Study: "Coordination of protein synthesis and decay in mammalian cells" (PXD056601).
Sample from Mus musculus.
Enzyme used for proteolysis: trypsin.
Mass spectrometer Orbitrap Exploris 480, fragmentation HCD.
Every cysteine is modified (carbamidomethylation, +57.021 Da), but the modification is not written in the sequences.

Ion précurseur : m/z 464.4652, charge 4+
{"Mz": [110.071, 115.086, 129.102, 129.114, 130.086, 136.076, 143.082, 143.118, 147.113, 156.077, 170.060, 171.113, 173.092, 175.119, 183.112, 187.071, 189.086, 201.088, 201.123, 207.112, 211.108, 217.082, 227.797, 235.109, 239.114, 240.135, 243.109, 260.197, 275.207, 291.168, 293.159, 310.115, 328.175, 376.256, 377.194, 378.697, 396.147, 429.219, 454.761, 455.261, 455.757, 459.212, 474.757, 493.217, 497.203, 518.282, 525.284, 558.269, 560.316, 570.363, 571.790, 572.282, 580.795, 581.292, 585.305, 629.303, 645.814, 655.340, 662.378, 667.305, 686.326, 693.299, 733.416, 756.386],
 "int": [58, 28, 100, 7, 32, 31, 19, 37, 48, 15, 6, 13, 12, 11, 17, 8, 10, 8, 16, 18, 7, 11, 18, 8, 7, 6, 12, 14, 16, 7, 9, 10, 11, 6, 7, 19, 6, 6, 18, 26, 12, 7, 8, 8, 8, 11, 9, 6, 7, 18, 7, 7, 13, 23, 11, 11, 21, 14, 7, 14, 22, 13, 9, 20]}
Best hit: AESEEMETSQAGSKDKK
Estimated confidence: 90%
Also possible: none close
PTMs: none
Calculated mass: 1853.8313 Da
Matched intensity: 28%
Protein: Heat shock 70 kDa protein 4 (Hspa4, Q61316)
Protein's organism: Mus musculus
Fragment annotation:
  129.102 y1-H2O
  130.086 y1-NH3
  147.113 y1
  173.092 a2
  201.088 b2
  275.207 y2
  474.757 y9²⁺
  525.284 y10²⁺
  580.795 y11-H2O²⁺
  581.292 y11-NH3²⁺
  662.378 y6
  733.416 y7